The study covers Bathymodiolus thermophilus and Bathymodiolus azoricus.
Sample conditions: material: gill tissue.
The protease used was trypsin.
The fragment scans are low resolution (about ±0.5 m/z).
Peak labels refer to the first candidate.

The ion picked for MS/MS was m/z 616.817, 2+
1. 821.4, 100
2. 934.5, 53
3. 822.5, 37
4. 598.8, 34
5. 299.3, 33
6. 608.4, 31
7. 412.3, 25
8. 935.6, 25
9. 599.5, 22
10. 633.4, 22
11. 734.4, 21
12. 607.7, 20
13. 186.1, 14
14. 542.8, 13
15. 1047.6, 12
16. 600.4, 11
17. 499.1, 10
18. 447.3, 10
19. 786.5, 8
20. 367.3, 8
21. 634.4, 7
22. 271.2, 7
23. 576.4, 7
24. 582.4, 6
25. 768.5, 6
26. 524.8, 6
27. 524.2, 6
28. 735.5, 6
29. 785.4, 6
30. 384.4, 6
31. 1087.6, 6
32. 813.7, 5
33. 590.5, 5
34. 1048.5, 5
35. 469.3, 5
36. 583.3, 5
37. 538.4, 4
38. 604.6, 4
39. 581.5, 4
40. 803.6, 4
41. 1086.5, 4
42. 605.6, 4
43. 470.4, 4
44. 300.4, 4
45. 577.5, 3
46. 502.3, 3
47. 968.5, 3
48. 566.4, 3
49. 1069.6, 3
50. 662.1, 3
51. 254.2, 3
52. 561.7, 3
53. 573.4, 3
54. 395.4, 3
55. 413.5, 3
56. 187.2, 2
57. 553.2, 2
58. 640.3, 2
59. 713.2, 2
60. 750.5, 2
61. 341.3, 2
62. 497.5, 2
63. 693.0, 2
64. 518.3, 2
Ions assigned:
  447.3 y3
  576.4 y4
  633.4 y5
  734.4 y6
  821.4 y7
  934.5 y8
  1047.6 y9
  581.5 y10^2+
  186.1 b2
  299.3 b3
  412.3 b4
  600.4 b6
  786.5 b8
  395.4 b4-17
  582.4 b6-18
  768.5 b8-18
  1069.6 b10-17
  271.2 a3
  384.4 a4
  607.7 parent-18^2+
  413.5 b4 isotope
  634.4 y5 isotope
  735.5 y6 isotope
  822.5 y7 isotope
  935.6 y8 isotope
  1048.5 y9 isotope
Interpretation: ANIISTGENWK
Confidence in the match: 0.99
PTMs: none | Bonds covered: 8 of 10 | Neutral mass: 1231.619 Da | Order not shown by the fragments: N9-K11